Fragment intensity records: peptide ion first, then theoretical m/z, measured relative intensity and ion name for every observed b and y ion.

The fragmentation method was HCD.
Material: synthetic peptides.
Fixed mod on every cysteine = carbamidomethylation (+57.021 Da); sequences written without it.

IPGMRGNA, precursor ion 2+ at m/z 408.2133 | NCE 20
211.144(32) <b2>
261.119(1) <y3>
268.166(1) <b3>
303.145(4) <y6 2+>
351.671(999) <y7 2+>
363.689(6) <b7 2+>
399.206(10) <b4>
417.220(3) <y4>
548.261(6) <y5>
605.282(127) <y6>
702.335(200) <y7>

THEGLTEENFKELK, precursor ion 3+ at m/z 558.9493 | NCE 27
147.113(222) <y1>
239.114(784) <b2>
260.197(521) <y2>
320.158(26) <b6 2+>
332.705(39) <y5 2+>
368.156(237) <b3>
384.680(15) <b7 2+>
389.239(82) <y3>
389.727(136) <y6 2+>
425.178(48) <b4>
449.201(27) <b8 2+>
454.248(147) <y7 2+>
506.223(19) <b9 2+>
517.334(119) <y4>
518.769(52) <y8 2+>
538.262(207) <b5>
569.293(184) <y9 2+>
579.757(8) <b10 2+>
625.835(58) <y10 2+>
639.310(114) <b6>
643.804(46) <b11 2+>
654.346(390) <y11 2+>
664.403(139) <y5>
708.326(499) <b12 2+>
718.867(999) <y12 2+>
764.868(117) <b13 2+>
768.352(170) <b7>
778.446(201) <y6>
787.396(34) <y13 2+>
897.395(102) <b8>
907.488(148) <y7>
1011.438(67) <b9>
1036.531(89) <y8>
1137.579(74) <y9>
1158.506(54) <b10>

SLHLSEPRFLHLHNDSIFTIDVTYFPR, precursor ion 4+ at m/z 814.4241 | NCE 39
175.119(568) <y1>
201.123(360) <b2>
272.172(403) <y2>
334.174(111) <b6 2+>
338.182(999) <b3>
419.240(300) <y3>
451.266(268) <b4>
582.303(467) <y4>
599.645(226) <b15 3+>
628.655(137) <b16 3+>
659.357(188) <b11 2+>
667.341(177) <b6>
683.351(872) <y5>
715.899(75) <b12 2+>
782.420(808) <y6>
784.428(158) <b13 2+>
841.450(106) <b14 2+>
897.446(988) <y7>
898.963(183) <b15 2+>
942.479(197) <b16 2+>
999.021(84) <b17 2+>
1010.531(326) <y8>
1067.563(97) <b9>
1072.555(108) <b18 2+>
1111.578(324) <y9>
1180.647(112) <b10>
1258.647(249) <y10>
1317.706(86) <b11>
1430.790(84) <b12>

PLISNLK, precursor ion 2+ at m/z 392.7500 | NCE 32
147.113(330) <y1>
211.144(557) <b2>
260.197(278) <y2>
324.228(94) <b3>
374.240(225) <y3>
411.260(15) <b4>
461.272(773) <y4>
525.303(56) <b5>
574.356(999) <y5>
687.440(824) <y6>

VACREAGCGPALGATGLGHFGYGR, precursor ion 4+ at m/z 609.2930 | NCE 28
171.113(59) <b2>
175.119(9) <y1>
232.140(18) <y2>
331.143(6) <b3>
344.166(5) <b6 2+>
368.680(23) <y6 2+>
372.677(7) <b7 2+>
395.204(9) <y3>
397.191(25) <y7 2+>
435.895(15) <y13 3+>
452.225(62) <y4>
452.692(19) <b8 2+>
453.733(17) <y8 2+>
481.203(100) <b9 2+>
482.243(67) <y9 2+>
487.245(10) <b4>
491.925(266) <y15 3+>
510.932(59) <y16 3+>
529.729(80) <b10 2+>
532.767(129) <y10 2+>
564.275(23) <y17 3+>
565.247(180) <b11 2+>
568.286(110) <y11 2+>
583.283(12) <y18 3+>
596.797(999) <y12 2+>
599.294(81) <y5>
616.287(20) <b5>
621.790(39) <b12 2+>
650.300(21) <b13 2+>
653.339(379) <y13 2+>
687.324(48) <b6>
688.857(162) <y14 2+>
702.010(18) <y21 3+>
736.343(43) <b15 2+>
736.353(43) <y6>
737.383(229) <y15 2+>
744.346(64) <b7>
755.353(162) <y22 3+>
765.894(135) <y16 2+>
779.032(109) <y23 3+>
793.374(100) <y7>
845.910(11) <y17 2+>
874.420(15) <y18 2+>
904.376(75) <b8>
961.398(195) <b9>
1064.527(24) <y10>
1129.488(60) <b11>
1135.564(8) <y11>
1192.586(26) <y12>

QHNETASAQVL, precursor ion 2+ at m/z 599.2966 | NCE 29
132.102(131) <y1>
231.170(601) <y2>
266.125(46) <b2>
341.151(15) <b6 2+>
359.229(59) <y3>
380.168(23) <b3>
384.667(194) <b7 2+>
420.186(350) <b8 2+>
484.215(589) <b9 2+>
509.210(40) <b4>
533.749(131) <b10 2+>
610.258(74) <b5>
681.295(277) <b6>
768.327(295) <b7>
839.364(370) <b8>
967.423(999) <b9>
1066.491(60) <b10>

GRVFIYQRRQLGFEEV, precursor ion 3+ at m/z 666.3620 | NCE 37
118.086(806) <y1>
214.130(408) <b2>
460.267(184) <b4>
510.791(80) <b8 2+>
573.351(446) <b5>
588.841(326) <b9 2+>
736.414(107) <b6>
737.923(141) <b12 2+>
769.410(370) <y12 2+>
811.457(119) <b13 2+>
842.944(999) <y13 2+>
875.979(154) <b14 2+>
892.478(845) <y14 2+>
977.505(141) <y8>

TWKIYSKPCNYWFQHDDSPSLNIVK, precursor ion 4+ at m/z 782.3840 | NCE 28
147.113(206) <y1>
246.181(199) <y2>
288.134(718) <b2>
359.265(52) <y3>
416.229(130) <b3>
529.313(249) <b4>
544.285(37) <y10 2+>
612.815(271) <y11 2+>
680.658(116) <b15 3+>
692.377(57) <b5>
719.000(112) <b16 3+>
721.350(64) <b11 2+>
740.677(219) <y18 3+>
750.378(183) <y13 2+>
757.342(351) <b17 3+>
770.477(119) <y7>
786.353(76) <b18 3+>
812.386(130) <y20 3+>
843.418(85) <y14 2+>
857.509(133) <y8>
866.741(491) <y21 3+>
885.409(71) <b21 3+>
904.436(803) <y22 3+>
907.504(74) <b7>
923.424(120) <b22 3+>
947.134(999) <y23 3+>
972.536(171) <y9>
1087.563(186) <y10>
1110.513(370) <y18 2+>
1224.622(67) <y11>
1384.632(79) <b22 2+>

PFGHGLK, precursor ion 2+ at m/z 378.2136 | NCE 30
147.113(288) <y1>
220.108(42) <b4 2+>
227.642(11) <y4 2+>
245.128(78) <b2>
248.619(65) <b5 2+>
256.153(7) <y5 2+>
260.197(48) <y2>
302.150(39) <b3>
305.161(13) <b6 2+>
317.218(254) <y3>
329.687(38) <y6 2+>
439.209(35) <b4>
454.277(176) <y4>
496.230(205) <b5>
511.299(600) <y5>
609.314(83) <b6>
658.367(999) <y6>

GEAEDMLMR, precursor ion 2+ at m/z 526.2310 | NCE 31
175.119(178) <y1>
187.071(817) <b2>
258.108(197) <b3>
275.646(4) <y4 2+>
306.159(202) <y2>
333.159(2) <y5 2+>
387.151(27) <b4>
397.680(3) <y6 2+>
419.243(225) <y3>
433.199(16) <y7 2+>
502.178(9) <b5>
550.284(396) <y4>
633.218(6) <b6>
665.311(831) <y5>
794.354(553) <y6>
865.391(999) <y7>